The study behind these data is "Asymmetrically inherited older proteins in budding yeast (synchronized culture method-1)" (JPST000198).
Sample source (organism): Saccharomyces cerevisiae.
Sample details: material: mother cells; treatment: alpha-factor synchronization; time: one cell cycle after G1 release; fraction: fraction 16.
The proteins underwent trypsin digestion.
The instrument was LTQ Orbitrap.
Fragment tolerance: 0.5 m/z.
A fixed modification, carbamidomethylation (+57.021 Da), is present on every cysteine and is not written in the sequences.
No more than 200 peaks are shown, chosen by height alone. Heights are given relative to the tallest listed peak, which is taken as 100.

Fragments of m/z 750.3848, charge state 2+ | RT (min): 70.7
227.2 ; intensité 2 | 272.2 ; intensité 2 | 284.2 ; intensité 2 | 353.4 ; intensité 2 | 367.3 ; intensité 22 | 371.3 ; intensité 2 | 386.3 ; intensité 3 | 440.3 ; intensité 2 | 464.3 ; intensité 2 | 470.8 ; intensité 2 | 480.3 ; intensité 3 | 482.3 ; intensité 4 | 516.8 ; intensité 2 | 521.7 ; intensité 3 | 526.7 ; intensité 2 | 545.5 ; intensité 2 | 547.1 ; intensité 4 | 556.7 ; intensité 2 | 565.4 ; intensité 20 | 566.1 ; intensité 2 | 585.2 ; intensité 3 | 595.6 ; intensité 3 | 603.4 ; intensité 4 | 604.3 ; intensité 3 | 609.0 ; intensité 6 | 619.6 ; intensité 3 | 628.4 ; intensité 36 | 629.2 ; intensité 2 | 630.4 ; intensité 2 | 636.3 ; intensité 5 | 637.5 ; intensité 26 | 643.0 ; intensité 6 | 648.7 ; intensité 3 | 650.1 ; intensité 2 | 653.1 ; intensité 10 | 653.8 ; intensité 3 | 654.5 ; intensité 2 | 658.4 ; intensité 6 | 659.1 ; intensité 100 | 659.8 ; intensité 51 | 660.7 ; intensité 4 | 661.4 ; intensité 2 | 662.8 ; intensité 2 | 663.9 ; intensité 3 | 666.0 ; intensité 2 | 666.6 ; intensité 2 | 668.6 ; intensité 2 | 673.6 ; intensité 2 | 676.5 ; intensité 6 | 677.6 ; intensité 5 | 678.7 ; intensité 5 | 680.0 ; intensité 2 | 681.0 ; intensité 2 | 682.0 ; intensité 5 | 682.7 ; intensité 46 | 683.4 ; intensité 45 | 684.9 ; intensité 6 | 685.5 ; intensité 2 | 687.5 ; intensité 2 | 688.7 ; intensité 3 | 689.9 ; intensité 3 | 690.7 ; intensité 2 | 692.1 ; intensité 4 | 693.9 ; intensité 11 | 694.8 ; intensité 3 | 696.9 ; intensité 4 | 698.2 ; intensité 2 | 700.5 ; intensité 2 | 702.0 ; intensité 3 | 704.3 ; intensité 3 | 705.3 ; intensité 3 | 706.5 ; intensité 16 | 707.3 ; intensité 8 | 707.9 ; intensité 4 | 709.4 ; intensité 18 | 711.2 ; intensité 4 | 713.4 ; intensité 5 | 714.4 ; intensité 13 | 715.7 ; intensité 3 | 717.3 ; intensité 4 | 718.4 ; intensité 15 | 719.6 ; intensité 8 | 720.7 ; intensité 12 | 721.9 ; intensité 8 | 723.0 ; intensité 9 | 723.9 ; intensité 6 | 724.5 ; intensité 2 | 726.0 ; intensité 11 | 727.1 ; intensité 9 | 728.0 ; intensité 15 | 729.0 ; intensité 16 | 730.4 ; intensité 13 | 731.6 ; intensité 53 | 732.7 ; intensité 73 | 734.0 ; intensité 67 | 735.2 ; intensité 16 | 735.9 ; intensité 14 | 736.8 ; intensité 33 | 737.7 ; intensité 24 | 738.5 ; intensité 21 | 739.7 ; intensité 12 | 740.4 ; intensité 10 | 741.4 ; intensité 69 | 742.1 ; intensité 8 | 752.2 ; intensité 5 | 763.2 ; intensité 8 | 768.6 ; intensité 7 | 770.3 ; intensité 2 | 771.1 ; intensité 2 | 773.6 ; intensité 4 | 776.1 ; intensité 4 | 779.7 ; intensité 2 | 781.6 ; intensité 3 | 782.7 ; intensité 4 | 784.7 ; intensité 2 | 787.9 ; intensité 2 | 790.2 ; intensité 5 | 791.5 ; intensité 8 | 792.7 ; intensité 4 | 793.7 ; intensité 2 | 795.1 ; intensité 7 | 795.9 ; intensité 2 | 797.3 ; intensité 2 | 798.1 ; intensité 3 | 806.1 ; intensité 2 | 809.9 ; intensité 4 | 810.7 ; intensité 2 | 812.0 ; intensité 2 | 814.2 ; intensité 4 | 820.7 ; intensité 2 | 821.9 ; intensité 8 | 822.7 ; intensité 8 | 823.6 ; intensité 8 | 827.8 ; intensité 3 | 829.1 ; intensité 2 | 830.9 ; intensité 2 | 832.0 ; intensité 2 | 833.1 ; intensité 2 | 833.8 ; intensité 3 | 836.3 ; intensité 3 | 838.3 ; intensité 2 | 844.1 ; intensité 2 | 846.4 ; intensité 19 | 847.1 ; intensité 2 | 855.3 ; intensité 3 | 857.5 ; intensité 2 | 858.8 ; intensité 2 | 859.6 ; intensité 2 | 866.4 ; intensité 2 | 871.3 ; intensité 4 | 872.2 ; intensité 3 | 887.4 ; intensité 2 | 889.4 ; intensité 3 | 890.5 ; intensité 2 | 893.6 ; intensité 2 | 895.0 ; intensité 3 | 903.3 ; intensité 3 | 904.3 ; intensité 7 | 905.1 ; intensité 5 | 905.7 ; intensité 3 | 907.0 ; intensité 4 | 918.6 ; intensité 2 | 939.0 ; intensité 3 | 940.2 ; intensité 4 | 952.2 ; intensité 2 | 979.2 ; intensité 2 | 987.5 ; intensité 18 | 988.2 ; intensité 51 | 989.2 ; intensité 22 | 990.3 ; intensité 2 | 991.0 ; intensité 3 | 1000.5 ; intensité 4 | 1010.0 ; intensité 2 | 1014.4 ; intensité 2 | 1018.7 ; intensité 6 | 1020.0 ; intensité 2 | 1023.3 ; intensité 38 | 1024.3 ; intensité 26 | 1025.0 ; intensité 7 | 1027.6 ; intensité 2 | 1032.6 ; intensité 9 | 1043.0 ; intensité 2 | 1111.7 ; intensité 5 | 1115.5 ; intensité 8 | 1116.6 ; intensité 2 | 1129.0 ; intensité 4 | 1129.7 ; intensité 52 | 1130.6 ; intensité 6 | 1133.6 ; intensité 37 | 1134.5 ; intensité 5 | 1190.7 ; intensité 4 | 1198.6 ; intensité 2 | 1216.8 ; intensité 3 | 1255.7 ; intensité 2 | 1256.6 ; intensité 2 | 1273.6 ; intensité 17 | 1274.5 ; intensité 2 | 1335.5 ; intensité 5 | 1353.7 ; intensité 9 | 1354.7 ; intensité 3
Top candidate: LLGSPWHNIDGYK, near certain
Elemental formula: C70H102N18O19
Error: -1.2 ppm
Share of listed intensity explained: 21%
Source protein: 3-keto-steroid reductase ERG27 (ERG27, Q12452)
Location: 261-273
Organism: Saccharomyces cerevisiae
Measured neutral mass: 1498.755 Da
Order not fixed by the main ion series: N8-I9
Peaks accounted for:
b(2)	227.2
b(3)	284.2
y(3)	367.3
y(4)	482.3
y(9)^2	565.4
y(11)^2	637.5
y(12)^2	693.9
y(6)	709.4
precursor-H2O^2	741.4
b(7)	791.5
b(7)+i	792.7
y(7)	846.4
b(9)	1018.7
y(8)	1032.6
y(9)	1129.7
y(9)+i	1130.6
b(10)	1133.6
b(10)+i	1134.5
b(11)	1190.7
y(11)	1273.6
y(11)+i	1274.5
b(12)	1353.7
b(12)+i	1354.7